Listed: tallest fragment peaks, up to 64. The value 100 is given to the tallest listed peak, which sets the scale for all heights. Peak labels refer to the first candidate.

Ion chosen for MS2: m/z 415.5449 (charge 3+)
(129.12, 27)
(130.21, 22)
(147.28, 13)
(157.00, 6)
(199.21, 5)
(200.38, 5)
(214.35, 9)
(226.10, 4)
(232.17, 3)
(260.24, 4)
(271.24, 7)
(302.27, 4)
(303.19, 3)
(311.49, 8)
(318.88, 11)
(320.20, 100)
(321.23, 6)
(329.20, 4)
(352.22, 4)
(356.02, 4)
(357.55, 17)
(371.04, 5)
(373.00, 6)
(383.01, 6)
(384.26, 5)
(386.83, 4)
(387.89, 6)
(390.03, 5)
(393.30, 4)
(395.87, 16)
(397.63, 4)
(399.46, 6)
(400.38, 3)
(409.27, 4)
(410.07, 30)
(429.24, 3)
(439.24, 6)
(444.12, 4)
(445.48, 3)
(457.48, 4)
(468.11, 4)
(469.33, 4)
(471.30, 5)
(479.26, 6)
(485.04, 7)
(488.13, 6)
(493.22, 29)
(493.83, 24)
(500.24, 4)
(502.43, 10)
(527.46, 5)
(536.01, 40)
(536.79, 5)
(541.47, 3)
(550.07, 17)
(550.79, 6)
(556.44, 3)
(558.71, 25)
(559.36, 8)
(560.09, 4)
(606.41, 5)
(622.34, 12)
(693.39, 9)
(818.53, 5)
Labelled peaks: b3 271.24, y8^2+ 387.89, b5 471.30, b12^2+ 536.01, y12-H2O^2+ 550.07, y12^2+ 558.71
Peptide: QAAEAVAEAAGTR, 30%; other, 70%
Precursor neutral mass: 1243.613 Da

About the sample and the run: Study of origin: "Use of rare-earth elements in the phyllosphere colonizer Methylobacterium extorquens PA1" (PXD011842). Taxon: Methylorubrum extorquens PA1. Conditions of this sample: strain: PA1; material: bacterial cells. Cleaved with trypsin. The peptide ions were fragmented by HCD; the mass spectrometer was Orbitrap Fusion. Fragment m/z values are accurate only to about 0.5.